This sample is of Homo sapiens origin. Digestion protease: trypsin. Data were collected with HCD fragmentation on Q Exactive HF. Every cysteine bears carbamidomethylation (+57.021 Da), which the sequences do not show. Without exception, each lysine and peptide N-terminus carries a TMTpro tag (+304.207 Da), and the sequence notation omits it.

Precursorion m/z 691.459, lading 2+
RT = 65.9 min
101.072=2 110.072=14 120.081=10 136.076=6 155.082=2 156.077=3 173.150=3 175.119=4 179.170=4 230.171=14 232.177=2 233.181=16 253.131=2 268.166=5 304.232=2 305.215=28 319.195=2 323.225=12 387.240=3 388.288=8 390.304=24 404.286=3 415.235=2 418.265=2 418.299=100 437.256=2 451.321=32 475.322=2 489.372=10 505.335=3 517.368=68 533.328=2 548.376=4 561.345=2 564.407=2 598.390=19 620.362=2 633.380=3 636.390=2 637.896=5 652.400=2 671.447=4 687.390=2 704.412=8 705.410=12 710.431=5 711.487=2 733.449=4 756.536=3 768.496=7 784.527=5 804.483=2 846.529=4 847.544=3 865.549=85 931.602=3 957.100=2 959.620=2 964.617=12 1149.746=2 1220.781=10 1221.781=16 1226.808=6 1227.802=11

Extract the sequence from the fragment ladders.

The precursor, m/z 691.459 with charge state 2+, has neutral mass 1380.903 Da.

Reading the y ions from the C-terminus, with water plus a proton (19.018) as the start:
y1 451.321: +432.303 = K(+304.21)
y2 598.390: +147.069 = F
y4 768.496: +170.106 = a gap (could be A + V, or G + L/I, in either order)
y5 865.549: +97.053 = P
y6 964.617: +99.068 = V
Last y ion to MH+: 417.29 = L/I with the terminal +304.21

b ladder from the N-terminus, baseline proton = 1.007:
b1 418.299: +417.292 = L/I with the terminal +304.21
b2 517.368: +99.069 = V
b4 671.447: +154.079 = a gap (could be G + P, in either order)
b5 784.527: +113.080 = L/I
b6 931.602: +147.075 = F
The whole peptide (MH+ - H2O) lies 432.30 above the last b ion, matching K(+304.21)

From b 671.447, y 768.496 and the neutral mass: 57.03 = G

The matched peptide is LVPGLFK, calculated mass 1380.899 Da. Caveat: nothing in these steps tells L from I.

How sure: almost certain, 99%
Interpreted peaks:
- imm(F), 120.081
- PG internal, 155.082
- PGL internal, 268.166
- intact tag, 305.215
- a1, 390.304
- PGLF internal, 415.235
- b1, 418.299
- y1, 451.321
- a2, 489.372
- b2, 517.368
- y2, 598.390
- b4, 671.447
- a5, 756.536
- y4, 768.496
- b5, 784.527
- y5, 865.549
- b6, 931.602
- y6, 964.617